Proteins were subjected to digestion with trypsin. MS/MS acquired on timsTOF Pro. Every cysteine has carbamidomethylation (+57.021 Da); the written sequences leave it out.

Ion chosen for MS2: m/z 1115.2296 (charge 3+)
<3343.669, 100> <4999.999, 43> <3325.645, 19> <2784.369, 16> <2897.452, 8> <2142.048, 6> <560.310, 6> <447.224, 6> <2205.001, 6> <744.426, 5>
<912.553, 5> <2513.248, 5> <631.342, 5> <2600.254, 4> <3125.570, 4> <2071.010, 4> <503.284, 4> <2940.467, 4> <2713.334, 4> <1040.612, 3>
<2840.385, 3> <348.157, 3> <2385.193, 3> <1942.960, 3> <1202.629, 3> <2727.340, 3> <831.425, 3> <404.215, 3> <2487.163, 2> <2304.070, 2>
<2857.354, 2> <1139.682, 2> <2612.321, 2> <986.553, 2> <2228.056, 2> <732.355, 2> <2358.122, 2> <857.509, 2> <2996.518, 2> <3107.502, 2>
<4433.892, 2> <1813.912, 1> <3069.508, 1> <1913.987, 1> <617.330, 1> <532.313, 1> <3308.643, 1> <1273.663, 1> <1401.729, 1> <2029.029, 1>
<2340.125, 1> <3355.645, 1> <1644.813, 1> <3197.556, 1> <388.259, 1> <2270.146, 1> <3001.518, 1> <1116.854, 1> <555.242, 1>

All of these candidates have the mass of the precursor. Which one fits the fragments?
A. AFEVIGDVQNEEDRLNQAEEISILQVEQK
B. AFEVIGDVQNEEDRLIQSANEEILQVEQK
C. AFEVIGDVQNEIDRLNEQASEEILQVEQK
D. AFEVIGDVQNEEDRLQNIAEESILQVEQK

AFEVIGDVQNEIDRLNEQASEEILQVEQK (C).

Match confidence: 0.99
Matched peaks: 348.157: b3, 404.215: y3, 447.224: b4, 503.284: y4, 532.313: a5, 560.310: b5, 617.330: b6, 631.342: y5, 732.355: b7, 744.426: y6, 831.425: b8, 857.509: y7, 986.553: y8, 1202.629: y10, 1273.663: y11, 1401.729: y12, 1644.813: y14, 1813.912: b16, 1913.987: y16, 1942.960: b17, 2029.029: y17, 2071.010: b18, 2142.048: b19, 2340.125: b21-H2O, 2358.122: b21, 2385.193: y20, 2487.163: b22, 2513.248: y21, 2600.254: b23, 2612.321: y22, 2713.334: b24, 2727.340: y23, 2784.369: y24, 2897.452: y25, 2940.467: b26, 2996.518: y26, 3069.508: b27, 3125.570: y27, 3197.556: b28, 3343.669: parent